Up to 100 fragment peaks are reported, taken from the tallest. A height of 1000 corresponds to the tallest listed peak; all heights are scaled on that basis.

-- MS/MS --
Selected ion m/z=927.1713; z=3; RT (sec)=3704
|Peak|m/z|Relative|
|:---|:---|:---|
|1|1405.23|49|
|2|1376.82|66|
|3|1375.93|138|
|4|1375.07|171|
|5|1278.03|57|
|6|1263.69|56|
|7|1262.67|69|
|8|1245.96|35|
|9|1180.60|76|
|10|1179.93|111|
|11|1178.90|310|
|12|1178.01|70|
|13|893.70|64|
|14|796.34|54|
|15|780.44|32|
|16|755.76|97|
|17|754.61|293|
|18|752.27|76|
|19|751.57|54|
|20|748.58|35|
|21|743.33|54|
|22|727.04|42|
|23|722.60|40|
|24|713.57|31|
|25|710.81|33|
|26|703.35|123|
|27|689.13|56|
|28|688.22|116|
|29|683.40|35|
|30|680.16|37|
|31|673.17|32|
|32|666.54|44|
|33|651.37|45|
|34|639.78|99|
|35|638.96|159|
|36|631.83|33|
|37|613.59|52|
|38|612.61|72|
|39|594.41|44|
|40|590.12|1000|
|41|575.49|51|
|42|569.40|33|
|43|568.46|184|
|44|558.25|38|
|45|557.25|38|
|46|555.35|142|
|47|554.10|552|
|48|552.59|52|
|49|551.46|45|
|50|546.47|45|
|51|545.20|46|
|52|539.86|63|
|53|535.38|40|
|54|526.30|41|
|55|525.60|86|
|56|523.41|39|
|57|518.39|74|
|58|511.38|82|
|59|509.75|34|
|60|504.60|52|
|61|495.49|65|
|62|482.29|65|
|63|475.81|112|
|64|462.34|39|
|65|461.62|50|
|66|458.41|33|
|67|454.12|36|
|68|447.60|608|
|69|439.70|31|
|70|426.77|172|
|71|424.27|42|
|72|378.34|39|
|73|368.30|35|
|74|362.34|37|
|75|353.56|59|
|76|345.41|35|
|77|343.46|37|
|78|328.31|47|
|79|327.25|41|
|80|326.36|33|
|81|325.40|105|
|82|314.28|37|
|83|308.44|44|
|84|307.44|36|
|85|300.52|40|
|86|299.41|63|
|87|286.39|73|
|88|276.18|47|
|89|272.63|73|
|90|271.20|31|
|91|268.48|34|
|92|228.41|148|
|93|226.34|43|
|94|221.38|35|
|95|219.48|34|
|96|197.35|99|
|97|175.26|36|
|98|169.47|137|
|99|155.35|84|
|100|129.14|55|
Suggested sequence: KAVQGGAAAPVVGAVQPVPGMPPMPQAPR as its M+1 isotope
Estimated confidence: 0.80
Alternative assignments: other 0.20
Measured neutral mass: 2778.492 Da (M+1 peak)
Matched peaks:
y(1)	175.26
b(3)	299.41
y(3)-H2O	325.40
y(3)	343.46
y(8)++	447.60
b(11)++	475.81
b(6)-H2O	523.41
b(12)++	525.60
b(13)++	554.10
y(5)	568.46
y(5) iso1	569.40
b(7)	612.61
b(15)++	638.96
b(8)-NH3	666.54
b(8)	683.40
y(13)++	688.22
b(16)++	703.35
b(9)	754.61
b(9) iso1	755.76
y(8)	893.70
y(11)	1178.90
y(11) iso1	1179.93
y(13)	1375.07
y(13) iso1	1375.93

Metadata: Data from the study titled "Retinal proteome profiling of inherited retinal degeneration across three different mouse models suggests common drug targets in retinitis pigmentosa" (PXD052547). Derived from Mus musculus. Recorded for this sample: material: retina; genotype: RhoP23H/WT heterozygous; health: retinitis pigmentosa model (autosomal dominant). Proteolysis: trypsin. The measurements used Orbitrap Fusion Lumos as the mass spectrometer and HCD for fragmentation. Fragment tolerance: 0.5 m/z.